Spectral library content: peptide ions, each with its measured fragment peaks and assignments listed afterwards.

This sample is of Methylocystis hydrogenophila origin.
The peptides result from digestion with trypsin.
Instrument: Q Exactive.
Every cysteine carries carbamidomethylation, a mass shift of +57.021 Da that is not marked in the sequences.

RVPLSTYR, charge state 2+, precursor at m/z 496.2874
69.311	3	?
69.315	3	?
70.066	25	P immonium
72.082	19	V immonium
74.061	3	T immonium
84.081	9	?
86.097	100	L/I immonium
101.071	3	?
104.053	3	?
110.071	7	?
112.087	13	R-NH3 immonium
115.087	4	?
129.102	13	?
130.087	2	?
136.076	29	Y immonium
143.118	8	?
147.113	10	?
157.097	2	?
157.108	18	y1-H2O
158.093	8	y1-NH3
159.077	7	?
169.134	7	?
171.113	14	?
175.119	49	y1
183.149	6	?
187.107	16	?
211.156	17	?
215.102	6	?
228.182	9	a2
234.145	10	?
239.150	6	b2-NH3
244.165	3	?
256.176	13	b2
286.140	8	?
321.156	10	y2-NH3
368.702	11	y6++
440.260	9	?
466.315	4	b4
466.762	3	?
472.725	3	?
474.274	10	?
481.234	2	?
487.282	12	p-H2O++
487.775	52	p-NH3++
506.274	8	?
553.343	3	b5
561.270	10	?
562.274	13	?
563.271	23	?
634.308	9	?
654.395	13	b6
705.348	7	?
736.398	39	y6
757.420	6	?
789.461	10	a7
790.474	3	?
817.458	12	b7
820.372	14	?
835.470	15	y7
845.452	7	?
876.394	8	?
877.395	32	?
891.468	6	?
932.517	15	?
Probability correct: 99%

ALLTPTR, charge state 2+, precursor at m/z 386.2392
56.050	2	?
60.045	2	?
70.066	14	P immonium
72.082	13	?
74.061	6	T immonium
84.045	3	?
84.081	6	?
86.097	100	L/I immonium
101.072	2	?
102.055	2	?
104.053	2	?
110.072	6	?
120.081	6	?
129.103	6	?
130.086	2	?
136.076	4	?
142.123	1	?
143.118	4	?
147.113	3	?
157.098	10	?
157.134	70	a2
166.087	2	?
169.134	2	?
171.113	2	int(TP-CO)
175.119	13	y1
185.129	33	b2
185.165	12	?
187.114	6	?
187.144	6	int(LT-CO)
197.129	2	int(LT-H2O)
199.109	2	int(TP)
199.180	3	int(LL-CO)
205.101	5	?
213.160	4	?
215.139	9	int(LT)
218.151	2	?
226.119	2	?
227.175	3	int(LL)
233.096	2	?
243.134	2	?
254.151	1	?
256.141	2	?
261.155	4	?
285.175	4	y5-H2O++
289.187	2	?
298.213	2	b3
341.718	3	y6-H2O++
343.198	2	?
356.193	5	y3-NH3
373.220	24	y3
389.250	2	?
408.224	1	?
430.240	6	?
457.244	1	y4-NH3
474.268	25	y4
484.254	2	?
528.335	2	?
539.264	4	?
543.326	3	?
560.342	11	?
569.341	9	y5-H2O
587.352	45	y5
659.411	2	?
700.433	2	y6
Probability correct: 98%

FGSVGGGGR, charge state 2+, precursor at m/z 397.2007
60.045	4	S immonium
60.057	2	?
70.066	16	?
72.082	13	V immonium
74.061	4	?
84.045	5	?
84.081	12	?
86.097	14	?
88.040	2	?
101.071	2	?
102.055	2	?
104.053	3	?
110.071	5	?
112.087	2	R-NH3 immonium
115.087	2	?
120.081	100	F immonium
126.055	2	?
129.102	14	?
130.086	8	?
136.076	11	?
141.102	10	?
145.061	2	int(GS)
147.113	11	?
157.134	5	?
159.113	17	int(SV-CO)
169.098	3	int(SV-H2O)
171.077	2	?
175.119	8	y1
177.102	15	a2
187.108	5	int(SV)
198.124	2	?
205.067	1	?
205.097	31	b2
223.115	2	?
226.119	4	?
232.140	3	y2
251.640	2	y6++
264.135	2	a3
272.135	2	y3-NH3
274.118	15	b3-H2O
278.154	3	?
286.151	4	y7-H2O++
289.161	2	y3
292.129	18	b3
294.180	4	?
314.661	5	y8-H2O++
340.199	3	?
345.192	8	?
346.183	12	y4
363.203	4	?
373.188	3	b4-H2O
386.176	3	y5-NH3
388.198	3	p-H2O++
388.703	6	?
403.205	88	y5
405.676	2	?
478.273	2	?
499.260	5	?
500.247	6	?
502.273	17	y6
589.305	20	y7
618.334	2	?
628.314	3	y8-H2O
646.327	23	y8
Probability correct: 99%

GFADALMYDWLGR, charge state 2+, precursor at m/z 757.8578
120.081	34	F immonium
129.102	3	?
136.076	3	Y immonium
157.133	4	int(AL-CO)
159.077	3	int(AD-CO)
175.119	8	y1
177.102	60	a2
183.113	3	?
185.129	4	int(AL)
187.071	7	int(AD)
199.181	8	?
203.118	3	?
205.097	49	b2
219.113	3	int(FA)
227.175	6	?
231.113	5	?
232.141	18	y2
244.093	6	?
258.108	13	int(ADA)
270.109	2	?
273.159	3	?
276.134	16	b3
284.163	3	?
300.154	5	int(DAL)
302.151	3	?
315.130	5	?
325.188	3	?
334.140	7	int(FAD)
344.196	3	?
345.157	4	?
345.224	8	y3
360.156	5	?
363.165	4	a4
371.193	3	int(ADAL)
373.151	4	b4-H2O
391.161	17	b4
416.193	2	?
417.175	4	?
434.204	9	a5
444.187	5	b5-H2O
458.240	4	?
459.223	5	?
462.198	13	b5
473.242	3	?
486.235	5	?
500.211	4	?
529.279	3	?
530.262	6	?
531.304	43	y4
547.289	6	a6
557.273	3	b6-H2O
575.286	7	b6
646.331	26	y5
656.374	3	?
769.456	3	?
809.394	68	y6
872.946	4	?
940.434	100	y7
1053.518	56	y8
1068.602	2	?
1124.556	30	y9
1231.669	4	?
1239.584	30	y10
1310.622	21	y11
Probability correct: 99%

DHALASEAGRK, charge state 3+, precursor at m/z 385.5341
84.045	38	E-H2O immonium
84.081	62	K-NH3 immonium
86.097	36	L/I immonium
102.055	78	E immonium
110.072	62	H immonium
112.087	15	R-NH3 immonium
120.081	8	?
127.087	10	?
129.103	45	y1-H2O
130.086	17	y1-NH3
147.113	24	y1
155.081	8	?
157.109	10	?
157.134	27	int(AL-CO)
161.129	8	?
175.119	16	?
185.129	23	int(AL)
189.087	11	int(SE-CO)
211.156	9	?
216.140	51	y4++
217.082	8	int(SE)
225.042	13	?
225.098	21	a2
232.141	12	?
236.067	17	?
239.095	10	?
253.093	75	b2
256.178	18	?
271.656	27	y5-H2O++
275.142	8	?
285.168	8	int(AGR)
297.162	12	?
303.178	28	?
306.120	12	b3-H2O
307.843	7	?
324.130	67	b3
324.177	25	y6++
343.172	11	?
347.194	15	y10+++
353.206	8	?
356.694	9	?
357.225	90	?
359.695	15	y7++
360.236	49	y3
367.209	19	?
368.194	10	?
372.176	10	?
373.209	13	?
379.531	13	p-H2O+++
391.710	13	?
409.219	11	a4
431.273	100	y4
432.220	8	?
437.215	59	b4
451.756	16	y9++
490.243	7	b5-H2O
508.251	43	b5
511.742	7	?
542.306	11	y5-H2O
560.317	36	y5
577.268	23	b6-H2O
595.283	16	b6
647.349	29	y6
718.385	19	y7
Probability correct: 99%